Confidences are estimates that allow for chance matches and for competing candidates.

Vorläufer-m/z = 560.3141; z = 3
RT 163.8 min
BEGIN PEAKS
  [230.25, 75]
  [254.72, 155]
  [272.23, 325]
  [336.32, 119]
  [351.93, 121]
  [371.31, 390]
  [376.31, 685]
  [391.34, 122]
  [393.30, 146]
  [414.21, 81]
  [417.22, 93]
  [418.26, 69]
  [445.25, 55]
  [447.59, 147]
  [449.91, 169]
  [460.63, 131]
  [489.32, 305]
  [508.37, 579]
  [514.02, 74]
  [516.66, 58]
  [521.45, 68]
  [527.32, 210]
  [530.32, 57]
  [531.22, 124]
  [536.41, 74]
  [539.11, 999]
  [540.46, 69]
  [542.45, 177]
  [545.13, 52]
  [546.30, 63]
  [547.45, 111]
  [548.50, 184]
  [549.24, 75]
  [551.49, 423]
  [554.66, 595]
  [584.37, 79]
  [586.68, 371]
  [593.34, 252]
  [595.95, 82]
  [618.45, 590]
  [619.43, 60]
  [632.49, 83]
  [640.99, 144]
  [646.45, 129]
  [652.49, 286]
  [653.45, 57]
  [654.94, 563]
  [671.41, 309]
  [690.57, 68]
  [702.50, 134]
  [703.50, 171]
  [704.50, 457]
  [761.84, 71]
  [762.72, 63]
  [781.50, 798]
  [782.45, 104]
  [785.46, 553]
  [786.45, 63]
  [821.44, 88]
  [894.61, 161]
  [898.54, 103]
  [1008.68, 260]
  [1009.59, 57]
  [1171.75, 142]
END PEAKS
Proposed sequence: [TMT6plex]-GIFAYLNYHVPR (prob. 99%)
Theoretical neutral mass: 1677.9194 Da | Bond coverage: 8 of 11 | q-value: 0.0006 | From protein: Glutamine--fructose-6-phosphate aminotransferase [isomerizing] 1 (GFPT1, Q06210) | Protein positions: 3-14 | Neutral mass: 1677.920 Da
Assigned peaks: 254.72 (y(4)++), 272.23 (y(2)), 336.32 (y(5)++), 371.31 (y(3)), 393.30 (y(6)++), 449.91 (y(7)++), 508.37 (y(4)), 531.22 (y(8)++), 547.45 (b(3)), 554.66 (p-H2O+++), 586.68 (b(8)++), 618.45 (b(4)), 619.43 (b(4) isotope), 654.94 (b(9)++), 671.41 (y(5)), 704.50 (b(10)++), 781.50 (b(5)), 782.45 (b(5) isotope), 785.46 (y(6)), 786.45 (y(6) isotope), 894.61 (b(6)), 898.54 (y(7)), 1008.68 (b(7)), 1009.59 (b(7) isotope), 1171.75 (b(8))

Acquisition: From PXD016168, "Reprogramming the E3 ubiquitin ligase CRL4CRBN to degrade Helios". The sample is from Homo sapiens. Conditions of this sample: run type: fraction series; strain: Jurkat; material: cells; health: T-cell acute lymphoblastic leukemia cell line; time: 4 hours; tmt channels: vehicle (DMSO) x3, ALV1 1 µM, ALV2 1 µM; fraction: 20. The protease used was trypsin. Instrument used: Orbitrap Fusion Lumos. Fragmentation used: CID. The fragment scans are low resolution (about ±0.5 m/z).